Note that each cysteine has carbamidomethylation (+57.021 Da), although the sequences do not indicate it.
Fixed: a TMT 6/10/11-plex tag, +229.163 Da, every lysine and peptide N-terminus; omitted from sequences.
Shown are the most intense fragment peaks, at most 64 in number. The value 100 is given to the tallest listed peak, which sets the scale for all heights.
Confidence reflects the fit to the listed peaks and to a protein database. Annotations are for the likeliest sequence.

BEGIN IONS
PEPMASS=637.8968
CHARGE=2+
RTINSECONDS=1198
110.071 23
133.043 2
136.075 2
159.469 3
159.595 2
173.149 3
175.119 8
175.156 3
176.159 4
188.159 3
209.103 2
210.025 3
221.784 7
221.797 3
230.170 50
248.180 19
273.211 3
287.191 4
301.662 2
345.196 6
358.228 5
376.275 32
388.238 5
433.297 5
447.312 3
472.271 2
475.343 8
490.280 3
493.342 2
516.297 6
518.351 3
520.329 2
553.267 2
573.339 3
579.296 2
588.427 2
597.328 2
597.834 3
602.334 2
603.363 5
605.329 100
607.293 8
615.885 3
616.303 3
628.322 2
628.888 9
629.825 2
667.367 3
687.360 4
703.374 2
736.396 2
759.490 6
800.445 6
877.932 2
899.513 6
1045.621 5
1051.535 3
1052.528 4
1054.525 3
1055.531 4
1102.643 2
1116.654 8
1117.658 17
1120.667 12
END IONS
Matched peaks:
230.170	cleaved tag
287.191	b_1
376.275	y_1
388.238	b_2
475.343	y_2
516.297	b_3
588.427	y_3
628.888	p-H2O^2+
687.360	b_5
759.490	y_5
800.445	b_6
899.513	b_7
Possible sequences: {"GTQGNLVK": "99%"}
Share of listed intensity explained: 30% | Bond coverage: 6 of 7 | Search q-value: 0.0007 | Residues the ladder does not order: G4-N5

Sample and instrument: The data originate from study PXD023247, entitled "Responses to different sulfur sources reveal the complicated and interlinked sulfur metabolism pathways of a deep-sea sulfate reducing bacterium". Sample from Oceanidesulfovibrio marinus. Sample conditions: run type: fraction series; strain: CS1; material: cells. Proteins were subjected to digestion with trypsin. Mass spectrometer: Q Exactive Plus. Fragmentation method: HCD.